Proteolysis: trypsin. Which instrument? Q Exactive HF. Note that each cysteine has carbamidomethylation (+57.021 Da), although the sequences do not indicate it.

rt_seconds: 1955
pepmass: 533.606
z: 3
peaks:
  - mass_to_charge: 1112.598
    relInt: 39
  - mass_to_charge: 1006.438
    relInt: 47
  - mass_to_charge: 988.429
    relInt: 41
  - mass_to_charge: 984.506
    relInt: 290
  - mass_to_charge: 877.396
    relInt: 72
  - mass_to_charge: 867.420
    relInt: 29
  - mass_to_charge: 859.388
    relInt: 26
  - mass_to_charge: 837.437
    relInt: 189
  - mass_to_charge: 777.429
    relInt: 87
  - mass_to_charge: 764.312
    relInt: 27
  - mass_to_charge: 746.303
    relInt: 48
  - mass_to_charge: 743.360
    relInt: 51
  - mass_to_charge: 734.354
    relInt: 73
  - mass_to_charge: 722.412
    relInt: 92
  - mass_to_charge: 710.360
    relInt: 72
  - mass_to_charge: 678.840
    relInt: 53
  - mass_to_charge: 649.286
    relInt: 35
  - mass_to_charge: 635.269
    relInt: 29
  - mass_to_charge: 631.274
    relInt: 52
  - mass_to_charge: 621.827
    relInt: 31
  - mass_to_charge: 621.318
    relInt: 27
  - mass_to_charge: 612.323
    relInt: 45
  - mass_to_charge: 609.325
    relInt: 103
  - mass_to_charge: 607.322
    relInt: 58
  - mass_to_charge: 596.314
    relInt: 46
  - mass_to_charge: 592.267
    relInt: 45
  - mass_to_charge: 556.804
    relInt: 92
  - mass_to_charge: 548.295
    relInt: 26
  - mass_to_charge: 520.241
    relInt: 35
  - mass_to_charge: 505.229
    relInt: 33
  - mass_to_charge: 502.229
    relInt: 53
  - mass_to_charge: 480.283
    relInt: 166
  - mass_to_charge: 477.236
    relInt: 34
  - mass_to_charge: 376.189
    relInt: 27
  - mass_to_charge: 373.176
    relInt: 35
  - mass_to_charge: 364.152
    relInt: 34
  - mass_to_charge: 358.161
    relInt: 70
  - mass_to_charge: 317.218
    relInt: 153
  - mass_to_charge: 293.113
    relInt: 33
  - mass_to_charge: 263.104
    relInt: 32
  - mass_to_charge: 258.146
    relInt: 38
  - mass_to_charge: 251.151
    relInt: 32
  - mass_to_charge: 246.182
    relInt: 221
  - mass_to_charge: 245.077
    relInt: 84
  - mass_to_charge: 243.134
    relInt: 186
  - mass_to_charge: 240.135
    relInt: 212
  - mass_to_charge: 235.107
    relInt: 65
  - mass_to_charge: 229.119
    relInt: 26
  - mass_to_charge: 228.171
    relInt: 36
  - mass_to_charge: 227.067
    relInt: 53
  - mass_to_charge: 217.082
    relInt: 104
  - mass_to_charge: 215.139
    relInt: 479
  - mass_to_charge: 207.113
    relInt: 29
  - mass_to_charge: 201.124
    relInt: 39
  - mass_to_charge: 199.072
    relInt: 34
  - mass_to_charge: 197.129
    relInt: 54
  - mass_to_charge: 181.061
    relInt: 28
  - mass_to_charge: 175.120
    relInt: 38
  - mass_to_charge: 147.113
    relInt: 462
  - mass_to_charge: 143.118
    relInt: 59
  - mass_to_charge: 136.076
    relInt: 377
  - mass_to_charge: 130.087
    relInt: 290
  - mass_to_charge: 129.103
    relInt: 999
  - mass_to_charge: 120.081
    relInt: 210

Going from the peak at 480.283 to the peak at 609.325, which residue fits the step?
Delta = 129.042; match: glutamate (E) (residue mass 129.043).

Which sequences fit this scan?
LEDEKFDLEYAVK
Confidence in the match: near certain

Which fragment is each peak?
147.113 y1
246.182 y2
317.218 y3
480.283 y4
609.325 y5
722.412 y6
837.437 y7
984.506 y8
1112.598 y9
556.804 y9++
678.840 y11++
743.360 y12++
243.134 b2
358.161 b3
877.396 b7
129.103 y1-H2O
130.087 y1-NH3
228.171 y2-H2O
548.295 y9-NH3++
612.323 y10-H2O++
734.354 y12-H2O++
373.176 b6-NH3++
859.388 b7-H2O
215.139 a2
201.124 internal DL-CO
207.113 internal YA-CO
217.082 internal ED-CO
227.067 internal ED-H2O
229.119 internal DL
235.107 internal YA
240.135 internal EK-H2O
245.077 internal ED
258.146 internal EK
263.104 internal FD
293.113 internal EY
364.152 internal EYA
376.189 internal FDL
477.236 internal LEYA
505.229 internal FDLE
520.241 internal DEKF
120.081 immonium F
136.076 immonium Y

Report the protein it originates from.
Troponin I (TpnI, A0A7D5K2L1, Locusta migratoria), residues 106 to 118.

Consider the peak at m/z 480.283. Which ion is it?
The peak at m/z 480.283 is y4: the last 4 residues (YAVK), charge 1+.